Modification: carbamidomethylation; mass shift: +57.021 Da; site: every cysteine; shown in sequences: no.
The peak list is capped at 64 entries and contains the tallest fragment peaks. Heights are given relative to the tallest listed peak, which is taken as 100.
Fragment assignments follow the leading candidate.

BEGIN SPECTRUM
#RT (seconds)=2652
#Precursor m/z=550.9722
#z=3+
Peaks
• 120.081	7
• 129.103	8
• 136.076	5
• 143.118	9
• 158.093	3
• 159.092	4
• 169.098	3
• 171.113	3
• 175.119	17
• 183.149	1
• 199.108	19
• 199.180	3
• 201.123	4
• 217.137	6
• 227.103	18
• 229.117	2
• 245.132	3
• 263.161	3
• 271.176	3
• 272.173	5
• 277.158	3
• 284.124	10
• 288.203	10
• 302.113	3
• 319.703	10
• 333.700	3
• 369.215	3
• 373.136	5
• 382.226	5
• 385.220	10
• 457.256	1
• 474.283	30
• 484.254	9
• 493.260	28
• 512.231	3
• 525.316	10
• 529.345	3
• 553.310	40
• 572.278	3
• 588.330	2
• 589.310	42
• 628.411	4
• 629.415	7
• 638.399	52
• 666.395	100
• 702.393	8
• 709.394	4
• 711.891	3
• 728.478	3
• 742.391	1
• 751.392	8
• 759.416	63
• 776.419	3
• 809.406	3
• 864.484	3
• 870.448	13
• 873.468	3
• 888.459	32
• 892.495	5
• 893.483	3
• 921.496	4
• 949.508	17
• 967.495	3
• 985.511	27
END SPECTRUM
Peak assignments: none
Candidate sequences: unassigned
Measured neutral mass: 1649.895 Da

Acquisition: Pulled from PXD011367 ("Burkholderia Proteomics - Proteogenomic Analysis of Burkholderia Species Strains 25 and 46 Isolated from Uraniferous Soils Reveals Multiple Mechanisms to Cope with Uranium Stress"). The analysed material came from Burkholderia sp. H5.7(2011). Experimental condition: strain: SRS-46; genome: SAMN08567954; material: cells; treatment: untreated (no uranium); dose: 0 µM uranium; time: 1 day; medium: 4 M medium with 0.04% yeast extract. Digest: trypsin. What were the spectra measured on? Q Exactive.